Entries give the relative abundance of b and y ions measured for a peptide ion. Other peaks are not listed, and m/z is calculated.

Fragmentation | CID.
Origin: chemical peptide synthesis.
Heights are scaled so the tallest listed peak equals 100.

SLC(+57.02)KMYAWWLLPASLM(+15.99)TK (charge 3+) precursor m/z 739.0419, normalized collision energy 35
245.1281 1 b4(2+)
248.1605 1 y2
254.6436 1 y4(2+)
298.1596 1 y5(2+)
361.1540 1 b3
382.2046 15 y7(2+)
392.1800 1 b6(2+)
395.1959 3 y3
438.7466 7 y8(2+)
489.2490 4 b4
495.2886 2 y9(2+)
508.2799 3 y4
520.7382 2 b8(2+)
588.3283 4 y10(2+)
595.3120 5 y5
613.7779 6 b9(2+)
620.2895 3 b5
666.3491 6 y6
670.3199 43 b10(2+)
681.3679 6 y11(2+)
716.8865 12 y12(2+)
763.4019 100 y7
775.3884 3 b12(2+)
783.3528 3 b6
798.4182 1 y13(2+)
810.9069 2 b13(2+)
854.4229 7 b14(2+)
863.9384 2 y14(2+)
876.4859 16 y8
910.9650 4 b15(2+)
989.5700 6 y9
1035.0065 5 b17(2+)
1040.4692 7 b8
1064.5432 2 y17(2+)
1175.6493 1 y10
1226.5486 3 b9
1339.6326 4 b10
1432.7657 1 y12
1452.7167 4 b11
1620.8065 1 b13
1707.8386 1 b14

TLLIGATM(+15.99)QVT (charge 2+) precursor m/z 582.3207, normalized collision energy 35
215.1390 12 b2
219.1339 4 y2
328.2231 38 b3
347.1925 6 y3
441.3072 44 b4
494.2279 27 y4
498.3286 6 b5
569.3657 100 b6
595.2756 70 y5
666.3127 5 y6
670.4134 16 b7
723.3342 61 y7
817.4488 8 b8
836.4182 31 y8
945.5074 40 b9
949.5023 3 y9
1044.5758 37 b10
1062.5863 1 y10

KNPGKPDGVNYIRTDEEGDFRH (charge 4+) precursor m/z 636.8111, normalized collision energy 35
192.0959 1 y4(3+)
199.1133 1 b4(2+)
208.1272 2 b6(3+)
211.1031 1 y5(3+)
230.1268 1 y3(2+)
243.1452 4 b2
246.4695 1 b7(3+)
254.1173 1 y6(3+)
263.1608 1 b5(2+)
265.4767 1 b8(3+)
297.1315 1 y7(3+)
298.4995 1 b9(3+)
311.6872 1 b6(2+)
312.1779 1 y2
316.1510 1 y5(2+)
335.4738 1 y8(3+)
340.1979 1 b3
369.1563 8 y9(3+)
369.2007 8 b7(2+)
380.6723 3 y6(2+)
390.8683 1 b11(3+)
397.2194 3 b4
421.1901 1 y10(3+)
445.1936 1 y7(2+)
447.2456 2 b9(2+)
459.2463 51 y3
502.7070 8 y8(2+)
504.2671 3 b10(2+)
513.2392 1 y12(3+)
514.2792 2 b14(3+)
525.3143 4 b5
551.2535 3 y13(3+)
552.6215 21 b15(3+)
553.2309 21 y9(2+)
574.2732 2 y4
584.2763 2 y14(3+)
585.7988 4 b11(2+)
595.6357 5 b16(3+)
603.2834 69 y15(3+)
622.3671 3 b6
631.2814 1 y10(2+)
631.2947 1 y5
641.6258 1 y16(3+)
642.3408 1 b12(2+)
657.6570 1 b18(3+)
687.8235 9 y11(2+)
716.6750 16 y18(3+)
720.3913 7 b13(2+)
737.3940 2 b7
794.4155 5 b8
797.0559 8 b21(3+)
806.0474 100 y21(3+)
826.3766 32 y13(2+)
828.4286 6 b15(2+)
875.9108 2 y14(2+)
889.3799 10 y7
892.9500 2 b16(2+)
893.4839 4 b9
904.4215 38 y15(2+)
957.4713 2 b17(2+)
961.9350 4 y16(2+)
985.9819 1 b18(2+)
1004.4068 3 y8
1007.5269 1 b10
1010.4614 66 y17(2+)
1074.5089 4 y18(2+)
1103.0197 2 y19(2+)
1105.4545 1 y9
1117.0297 1 b20(2+)
1151.5460 1 y20(2+)
1170.5902 1 b11
1195.0802 1 b21(2+)
1261.5557 1 y10
1537.7030 1 y12
1922.8628 1 y16

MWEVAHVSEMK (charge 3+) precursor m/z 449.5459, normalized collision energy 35
147.1128 7 y1
204.1016 1 y3(2+)
247.6176 1 y4(2+)
278.1533 15 y2
297.1518 1 y5(2+)
318.1271 21 b2
365.6812 7 y6(2+)
377.6707 6 b6(2+)
401.1998 17 y7(2+)
407.1959 5 y3
427.2049 33 b7(2+)
494.2279 10 y4
515.2553 80 y9(2+)
535.2422 21 b9(2+)
546.2381 3 b4
593.2963 8 y5
600.7625 6 b10(2+)
608.2950 100 y10(2+)
617.2752 4 b5
730.3552 3 y6
754.3341 3 b6
801.3923 8 y7
853.4025 1 b7
900.4608 2 y8
940.4346 1 b8
1069.4772 1 b9

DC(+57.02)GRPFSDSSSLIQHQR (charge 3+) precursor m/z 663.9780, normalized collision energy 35
220.6219 1 y3(2+)
245.0974 2 b4(2+)
276.0649 6 b2
303.1775 11 y2
333.0863 2 b3
341.1932 7 y5(2+)
367.1580 2 b6(2+)
397.7352 5 y6(2+)
440.2365 29 y3
441.2512 8 y7(2+)
468.1874 6 b8(2+)
489.1874 11 b4
511.7035 12 b9(2+)
528.2833 28 y9(2+)
555.2195 7 b10(2+)
568.2950 46 y4
585.7968 6 y10(2+)
586.2402 6 b5
598.7355 12 b11(2+)
629.3127 12 y11(2+)
655.2775 100 b12(2+)
681.3791 40 y5
702.8469 5 y12(2+)
711.8195 4 b13(2+)
733.3086 5 b6
751.3734 10 y13(2+)
794.4631 16 y6
820.3406 8 b7
829.4239 13 y14(2+)
844.3783 10 b15(2+)
857.9346 7 y15(2+)
881.4952 22 y7
908.4076 11 b16(2+)
935.3676 13 b8
968.5272 7 y8
1022.3996 4 b9
1055.5592 2 y9
1109.4316 5 b10
1170.5862 1 y10
1196.4636 5 b11
1257.6182 1 y11
1309.5477 8 b12
1404.6866 1 y12
1422.6318 3 b13
1550.6904 3 b14

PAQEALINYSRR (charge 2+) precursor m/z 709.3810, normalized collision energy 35
297.1557 39 b3
331.2201 2 y2
404.7249 3 y6(2+)
418.2521 4 y3
426.1983 27 b4
461.2669 1 y7(2+)
496.7854 100 y8(2+)
497.2354 100 b5
561.3067 11 y9(2+)
581.3154 15 y4
610.3195 44 b6
622.3251 10 b11(2+)
625.3360 27 y10(2+)
660.8546 24 y11(2+)
695.3583 31 y5
723.4036 18 b7
808.4424 12 y6
837.4465 13 b8
921.5265 12 y7
992.5636 14 y8
1000.5098 5 b9
1087.5419 7 b10
1121.6062 4 y9
1243.6429 54 b11
1249.6648 1 y10
1320.7019 1 y11

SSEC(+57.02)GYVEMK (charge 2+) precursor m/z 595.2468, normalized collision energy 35
175.0713 4 b2
278.1533 29 y2
304.1139 10 b3
335.1674 1 y5(2+)
407.1959 60 y3
443.6935 5 y7(2+)
464.1446 34 b4
506.2643 60 y4
508.2148 90 y8(2+)
521.1660 7 b5
551.7308 16 y9(2+)
669.3276 21 y5
684.2294 17 b6
726.3491 88 y6
783.2978 34 b7
886.3798 100 y7
912.3404 28 b8
1015.4223 38 y8
1043.3809 21 b9
1102.4543 1 y9

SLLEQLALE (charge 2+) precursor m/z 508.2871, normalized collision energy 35
148.0604 16 y1
201.1234 9 b2
261.1445 86 y2
314.2074 11 b3
332.1816 33 y3
443.2500 60 b4
445.2657 72 y4
571.3086 51 b5
573.3243 57 y5
684.3926 62 b6
702.3668 7 y6
755.4298 100 b7
815.4509 8 y7
868.5139 93 b8

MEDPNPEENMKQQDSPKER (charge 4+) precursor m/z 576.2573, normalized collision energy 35
175.1190 7 y1
206.1186 1 y5(3+)
261.0904 25 b2
265.1583 1 y4(2+)
287.1471 1 y7(3+)
304.1616 1 y2
308.6743 11 y5(2+)
366.1878 1 y6(2+)
376.1173 27 b3
416.2118 2 y10(3+)
430.2170 2 y7(2+)
432.2565 2 y3
454.2261 3 y11(3+)
473.1701 2 b4
494.2463 3 y8(2+)
497.2403 5 y12(3+)
529.3093 6 y4
540.2545 4 y13(3+)
558.2938 29 y9(2+)
587.2130 3 b5
610.6198 22 y15(3+)
616.3413 3 y5
642.9706 100 y16(3+)
658.2683 2 b11(2+)
680.8355 2 y11(2+)
684.2657 2 b6
722.2976 2 b12(2+)
724.3271 26 y18(3+)
731.3682 3 y6
745.3568 9 y12(2+)
786.3268 1 b13(2+)
809.8781 4 y13(2+)
813.3083 2 b7
843.8403 5 b14(2+)
858.4045 48 y14(2+)
859.4268 18 y7
887.3564 1 b15(2+)
915.4260 3 y15(2+)
942.3510 1 b8
963.9523 3 y16(2+)
987.4854 1 y8
999.9302 1 b17(2+)
1056.3939 1 b9
1064.4515 1 b18(2+)
1115.5803 1 y9
1187.4343 1 b10

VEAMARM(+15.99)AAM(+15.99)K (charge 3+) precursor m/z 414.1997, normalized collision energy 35
147.1128 1 y1
147.5777 1 y2(2+)
183.0963 2 y3(2+)
218.6149 1 y4(2+)
229.1183 18 b2
292.1326 1 y5(2+)
294.1482 1 y2
300.1554 2 b3
329.6707 1 b6(2+)
365.1853 1 y3
370.1831 1 y6(2+)
403.1884 1 b7(2+)
405.7017 3 y7(2+)
431.1959 1 b4
436.2224 1 y4
471.2219 6 y8(2+)
502.2330 1 b5
506.7405 100 y9(2+)
547.7432 1 b10(2+)
571.2618 22 y10(2+)
583.2578 1 y5
658.3341 1 b6
739.3589 1 y6
805.3695 1 b7
810.3961 1 y7
876.4066 1 b8

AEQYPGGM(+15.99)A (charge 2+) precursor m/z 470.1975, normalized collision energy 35
201.0870 7 b2
237.0903 2 y2
294.1118 1 y3
329.1456 16 b3
351.1333 6 y4
448.1860 100 y5
492.2089 49 b4
589.2617 4 b5
611.2494 8 y6
646.2831 4 b6
703.3046 1 b7
739.3079 1 y7
850.3400 2 b8
868.3505 1 y8

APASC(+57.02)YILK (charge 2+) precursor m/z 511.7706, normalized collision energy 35
147.1128 1 y1
169.0972 6 b2
240.1343 4 b3
260.1969 3 y2
327.1663 1 b4
348.6911 1 y5(2+)
373.2809 1 y3
392.2071 1 y6(2+)
427.7257 5 y7(2+)
476.2520 100 y8(2+)
487.1969 1 b5
536.3442 2 y4
650.2603 1 b6
696.3749 8 y5
763.3444 4 b7
783.4069 20 y6
854.4440 37 y7
876.4284 6 b8
951.4968 2 y8

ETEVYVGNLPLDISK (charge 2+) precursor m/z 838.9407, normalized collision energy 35
234.1448 1 y2
347.2289 3 y3
360.1401 6 b3
393.2420 1 y7(2+)
450.2635 1 y8(2+)
459.2086 6 b4
462.2558 4 y4
528.3084 1 y10(2+)
575.3399 1 y5
609.8401 3 y11(2+)
622.2719 11 b5
659.3743 2 y12(2+)
672.3926 67 y6
721.3403 22 b6
723.8956 2 y13(2+)
774.4194 1 y14(2+)
778.3618 4 b7
785.4767 15 y7
892.4047 4 b8
899.5197 15 y8
956.5411 100 y9
1005.4888 28 b9
1055.6095 49 y10
1102.5415 1 b10
1215.6256 3 b11
1218.6729 45 y11
1317.7413 7 y12
1330.6525 3 b12
1443.7366 15 b13
1446.7838 1 y13
1530.7687 2 b14
1547.8315 1 y14

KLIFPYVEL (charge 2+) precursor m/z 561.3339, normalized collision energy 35
242.1863 3 b2
261.1445 29 y2
300.1994 1 b5(2+)
355.2704 39 b3
360.2129 8 y3
381.7311 1 b6(2+)
431.2653 12 b7(2+)
495.7866 91 b8(2+)
502.3388 71 b4
523.2762 3 y4
599.3915 2 b5
620.3290 58 y5
762.4549 12 b6
767.3974 46 y6
861.5233 100 b7
880.4815 2 y7
990.5659 93 b8
993.5656 1 y8